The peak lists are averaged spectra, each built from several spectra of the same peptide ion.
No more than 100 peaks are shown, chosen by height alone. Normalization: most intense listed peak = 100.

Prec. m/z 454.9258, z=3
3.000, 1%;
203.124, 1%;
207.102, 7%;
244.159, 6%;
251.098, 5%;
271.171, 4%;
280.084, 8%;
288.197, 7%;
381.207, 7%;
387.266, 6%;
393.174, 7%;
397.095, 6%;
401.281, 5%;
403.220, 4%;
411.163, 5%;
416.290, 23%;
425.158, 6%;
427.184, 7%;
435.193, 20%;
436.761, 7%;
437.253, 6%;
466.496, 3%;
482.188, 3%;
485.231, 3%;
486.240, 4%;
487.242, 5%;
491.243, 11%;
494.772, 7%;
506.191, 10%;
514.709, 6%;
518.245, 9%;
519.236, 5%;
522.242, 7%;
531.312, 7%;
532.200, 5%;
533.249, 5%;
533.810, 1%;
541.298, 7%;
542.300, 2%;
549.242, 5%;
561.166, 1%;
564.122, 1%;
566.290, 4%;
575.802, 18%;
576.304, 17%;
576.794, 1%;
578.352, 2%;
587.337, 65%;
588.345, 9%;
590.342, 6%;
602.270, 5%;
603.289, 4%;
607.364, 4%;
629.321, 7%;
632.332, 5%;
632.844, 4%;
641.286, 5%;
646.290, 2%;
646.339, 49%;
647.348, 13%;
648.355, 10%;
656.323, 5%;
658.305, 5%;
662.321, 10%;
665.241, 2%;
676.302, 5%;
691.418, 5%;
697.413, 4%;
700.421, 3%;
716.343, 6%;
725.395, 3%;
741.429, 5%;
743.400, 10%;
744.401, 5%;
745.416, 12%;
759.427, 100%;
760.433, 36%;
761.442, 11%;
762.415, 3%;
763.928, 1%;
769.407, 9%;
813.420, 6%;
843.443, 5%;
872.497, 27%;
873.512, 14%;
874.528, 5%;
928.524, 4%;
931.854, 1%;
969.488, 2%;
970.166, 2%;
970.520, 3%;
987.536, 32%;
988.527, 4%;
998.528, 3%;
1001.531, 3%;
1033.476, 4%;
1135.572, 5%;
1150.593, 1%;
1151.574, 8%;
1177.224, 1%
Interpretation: VIYDLIDDLRK
Confidence: near certain
Molecular formula: C62H103N15O19
Share of listed intensity explained: 48%
Fragment annotation: 416.290: y3, 436.761: y7++, 491.243: b4, 531.312: y4, 575.802: y9++, 576.304: y9++ isotope, 629.321: y5-NH3, 632.332: y10++, 632.844: y10++ isotope, 646.339: y5, 647.348: y5 isotope, 648.355: y5 2nd isotope, 741.429: y6-H2O, 759.427: y6, 760.433: y6 isotope, 761.442: y6 2nd isotope, 872.497: y7, 873.512: y7 isotope, 874.528: y7 2nd isotope, 969.488: y8-H2O, 970.520: y8-NH3, 987.536: y8, 988.527: y8 isotope, 1150.593: y9

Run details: The sample comes from Zea mays. Spectra were acquired by CID fragmentation.